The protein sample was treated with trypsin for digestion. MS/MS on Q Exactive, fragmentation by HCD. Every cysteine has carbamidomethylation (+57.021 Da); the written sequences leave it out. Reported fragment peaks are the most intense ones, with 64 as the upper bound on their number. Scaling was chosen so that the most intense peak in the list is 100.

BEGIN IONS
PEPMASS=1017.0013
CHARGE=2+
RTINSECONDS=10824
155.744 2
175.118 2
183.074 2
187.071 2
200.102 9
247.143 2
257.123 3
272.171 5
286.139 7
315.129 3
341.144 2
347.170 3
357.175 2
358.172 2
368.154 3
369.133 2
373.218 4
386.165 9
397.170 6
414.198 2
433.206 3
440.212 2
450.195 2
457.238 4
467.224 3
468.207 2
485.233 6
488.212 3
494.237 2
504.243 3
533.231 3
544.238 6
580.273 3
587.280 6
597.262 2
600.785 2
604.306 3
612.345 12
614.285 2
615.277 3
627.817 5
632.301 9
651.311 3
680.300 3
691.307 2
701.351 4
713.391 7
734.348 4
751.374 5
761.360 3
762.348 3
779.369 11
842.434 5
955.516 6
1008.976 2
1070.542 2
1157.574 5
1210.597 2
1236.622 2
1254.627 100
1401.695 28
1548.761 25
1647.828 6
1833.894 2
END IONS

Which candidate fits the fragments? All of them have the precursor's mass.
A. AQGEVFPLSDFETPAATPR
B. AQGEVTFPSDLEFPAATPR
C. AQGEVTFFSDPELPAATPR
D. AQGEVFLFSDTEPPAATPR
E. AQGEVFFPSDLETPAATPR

Answer: E

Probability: 99%
Labelled peaks:
175.118 → y1
183.074 → b2-NH3
187.071 → int GE
200.102 → b2
247.143 → int VF
257.123 → b3
272.171 → y2
286.139 → int GEV
315.129 → int QGE
358.172 → a4
368.154 → b4-H2O
373.218 → y3
386.165 → b4
414.198 → int QGEV
433.206 → int GEVF
457.238 → a5
467.224 → b5-H2O
468.207 → b5-NH3
485.233 → b5
604.306 → a6
612.345 → y6
614.285 → b6-H2O
615.277 → b6-NH3
627.817 → y12++
632.301 → b6
701.351 → y13++
713.391 → y7
751.374 → a7
761.360 → b7-H2O
762.348 → b7-NH3
779.369 → b7
842.434 → y8
955.516 → y9
1070.542 → y10
1157.574 → y11
1236.622 → y12-H2O
1254.627 → y12
1401.695 → y13
1548.761 → y14
1647.828 → y15
1833.894 → y17